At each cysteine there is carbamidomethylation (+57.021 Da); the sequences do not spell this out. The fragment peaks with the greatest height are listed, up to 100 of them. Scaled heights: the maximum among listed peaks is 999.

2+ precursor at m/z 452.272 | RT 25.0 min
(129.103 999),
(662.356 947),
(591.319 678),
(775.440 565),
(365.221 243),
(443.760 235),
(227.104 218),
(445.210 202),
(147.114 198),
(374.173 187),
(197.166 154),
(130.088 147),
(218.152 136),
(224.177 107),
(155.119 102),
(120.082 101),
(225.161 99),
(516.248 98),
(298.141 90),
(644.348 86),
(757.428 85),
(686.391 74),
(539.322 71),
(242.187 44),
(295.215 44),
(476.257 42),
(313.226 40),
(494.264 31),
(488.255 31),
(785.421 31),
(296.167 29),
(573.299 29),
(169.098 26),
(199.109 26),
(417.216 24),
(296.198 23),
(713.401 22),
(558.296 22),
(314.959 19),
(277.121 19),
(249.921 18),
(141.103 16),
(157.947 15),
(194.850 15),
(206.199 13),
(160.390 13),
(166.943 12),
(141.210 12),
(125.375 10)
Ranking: {"KLAPEFAK": "99%"}
Modifications: none | Chemical formula: C43H70N10O11 | Theoretical neutral mass: 902.5226 Da | Backbone bonds with an ion: 7 of 7 | Protein match: Peroxiredoxin-6 (PRDX6, P30041) | Taxon: Homo sapiens | Stretches of unproven order: none
Explained peaks:
147.114  y_1
218.152  y_2
365.221  y_3
494.264  y_4
591.319  y_5
296.167  y_5++
662.356  y_6
775.440  y_7
242.187  b_2
313.226  b_3
539.322  b_5
686.391  b_6
757.428  b_7
129.103  y_1-H2O
130.088  y_1-NH3
476.257  y_4-H2O
644.348  y_6-H2O
224.177  b_2-H2O
225.161  b_2-NH3
295.215  b_3-H2O
296.198  b_3-NH3
443.760  precursor-NH3++
141.103  AP-CO internal
169.098  AP internal
199.109  PE-CO internal
227.104  PE internal
277.121  EF internal
298.141  APE internal
374.173  PEF internal
445.210  APEF internal
120.082  F immonium

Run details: Taxon: Homo sapiens. Fragmentation: HCD.